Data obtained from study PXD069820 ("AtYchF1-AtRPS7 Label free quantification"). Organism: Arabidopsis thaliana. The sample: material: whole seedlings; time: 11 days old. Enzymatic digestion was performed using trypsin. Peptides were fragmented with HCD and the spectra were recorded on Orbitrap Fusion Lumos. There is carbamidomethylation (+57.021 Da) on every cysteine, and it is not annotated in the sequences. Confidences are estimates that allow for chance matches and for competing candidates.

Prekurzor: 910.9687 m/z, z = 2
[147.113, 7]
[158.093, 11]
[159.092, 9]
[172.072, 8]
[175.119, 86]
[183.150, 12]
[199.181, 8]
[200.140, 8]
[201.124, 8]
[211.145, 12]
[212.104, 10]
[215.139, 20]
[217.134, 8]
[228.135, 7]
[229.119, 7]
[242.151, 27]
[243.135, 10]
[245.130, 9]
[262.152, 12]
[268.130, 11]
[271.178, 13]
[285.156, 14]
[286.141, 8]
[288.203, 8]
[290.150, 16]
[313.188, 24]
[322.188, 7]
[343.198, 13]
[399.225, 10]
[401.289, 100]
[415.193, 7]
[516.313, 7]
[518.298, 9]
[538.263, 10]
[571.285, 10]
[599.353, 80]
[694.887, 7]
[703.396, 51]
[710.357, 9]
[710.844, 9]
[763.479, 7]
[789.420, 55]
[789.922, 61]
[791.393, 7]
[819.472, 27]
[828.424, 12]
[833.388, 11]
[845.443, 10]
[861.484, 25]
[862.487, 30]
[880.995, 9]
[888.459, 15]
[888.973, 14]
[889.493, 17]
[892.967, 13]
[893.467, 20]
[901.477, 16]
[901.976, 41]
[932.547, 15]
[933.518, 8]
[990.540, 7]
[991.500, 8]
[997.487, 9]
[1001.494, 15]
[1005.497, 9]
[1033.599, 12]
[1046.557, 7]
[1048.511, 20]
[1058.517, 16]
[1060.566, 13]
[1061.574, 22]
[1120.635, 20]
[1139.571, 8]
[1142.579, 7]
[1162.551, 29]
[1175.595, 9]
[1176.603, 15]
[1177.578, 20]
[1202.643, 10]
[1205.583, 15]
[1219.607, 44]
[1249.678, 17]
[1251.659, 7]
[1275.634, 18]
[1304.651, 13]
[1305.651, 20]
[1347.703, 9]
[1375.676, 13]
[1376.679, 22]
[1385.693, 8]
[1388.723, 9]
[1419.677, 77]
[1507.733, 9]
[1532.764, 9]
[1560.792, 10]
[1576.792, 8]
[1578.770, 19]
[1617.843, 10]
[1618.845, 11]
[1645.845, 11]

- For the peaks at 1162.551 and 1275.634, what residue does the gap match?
  Taking the difference yields 113.083, in agreement with leucine or isoleucine (L/I), residue mass 113.084.

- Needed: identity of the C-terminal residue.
  Arginine, written R.

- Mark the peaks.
  y1 (175.119), y2 (290.150), y5 (599.353), y8 (828.424), y10 (1048.511), y11 (1162.551), y12 (1275.634), y13 (1388.723), y15 (1576.792), b2 (245.130), y1-NH3 (158.093), a2 (217.134)

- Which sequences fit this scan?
  #1 FPSTLINGYGGDPLVDR - 90%
Probable co-eluting peptide: LEGDRESTLGFVDLLR, 2+, precursor 910.48. Ions: b2 (243.135), y2 (288.203), y3 (401.289), y4 (516.313), b5 (571.285), y7 (819.472), b9 (1001.494), b10 (1058.517), y10 (1120.635), b11 (1205.583), y11 (1249.678), b12 (1304.651), b13 (1419.677), b14 (1532.764), b15 (1645.845)